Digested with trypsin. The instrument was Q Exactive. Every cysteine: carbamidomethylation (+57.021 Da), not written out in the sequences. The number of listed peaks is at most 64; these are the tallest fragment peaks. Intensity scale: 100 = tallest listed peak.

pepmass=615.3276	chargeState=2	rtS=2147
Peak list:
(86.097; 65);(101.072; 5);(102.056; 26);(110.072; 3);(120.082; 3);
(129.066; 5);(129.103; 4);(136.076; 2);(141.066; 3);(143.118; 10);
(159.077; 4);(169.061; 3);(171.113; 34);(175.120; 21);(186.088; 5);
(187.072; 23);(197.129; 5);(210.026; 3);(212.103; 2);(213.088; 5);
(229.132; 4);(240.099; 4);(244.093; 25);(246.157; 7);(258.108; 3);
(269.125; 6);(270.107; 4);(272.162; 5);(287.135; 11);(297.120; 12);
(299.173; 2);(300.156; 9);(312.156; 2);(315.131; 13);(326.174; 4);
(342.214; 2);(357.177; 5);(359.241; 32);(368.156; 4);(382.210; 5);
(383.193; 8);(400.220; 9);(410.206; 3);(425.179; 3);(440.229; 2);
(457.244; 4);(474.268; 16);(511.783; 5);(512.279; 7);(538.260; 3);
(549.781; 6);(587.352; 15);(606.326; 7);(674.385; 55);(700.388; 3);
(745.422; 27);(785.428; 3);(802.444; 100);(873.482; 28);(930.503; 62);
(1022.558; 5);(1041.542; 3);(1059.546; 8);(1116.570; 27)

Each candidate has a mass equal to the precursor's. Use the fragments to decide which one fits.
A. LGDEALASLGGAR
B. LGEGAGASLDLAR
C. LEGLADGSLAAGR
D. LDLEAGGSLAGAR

LGEGAGASLDLAR, candidate B. Matched b and y ions stand at 5 for A, 15 for B, 4 for C and 3 for D.

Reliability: almost certain
Labelled peaks: 802.444 -> y8, 86.097 -> immonium L/I, 930.503 -> y10, 674.385 -> y6, 171.113 -> b2, 359.241 -> y3, 873.482 -> y9, 1116.570 -> y12, 745.422 -> y7, 102.056 -> immonium E, 244.093 -> internal-GEG, 187.072 -> internal-GE, 175.120 -> y1, 474.268 -> y4, 587.352 -> y5, 315.131 -> internal-GEGA, 287.135 -> internal-AGAS, 143.118 -> a2, 300.156 -> b3, 1059.546 -> y11, 246.157 -> y2, 606.326 -> parent-H2O++, 549.781 -> y12-H2O++, 129.066 -> internal-GA, 186.088 -> internal-GAG, 101.072 -> internal-GA-CO, 357.177 -> b4, 272.162 -> a3, 457.244 -> y4-NH3, 159.077 -> internal-AS, 229.132 -> y2-NH3, 240.099 -> internal-EGA-H2O, 169.061 -> internal-GE-H2O, 410.206 -> b5-H2O, 1041.542 -> y11-H2O, 538.260 -> b7-H2O, 258.108 -> internal-EGA, 141.066 -> internal-AS-H2O, 342.214 -> y3-NH3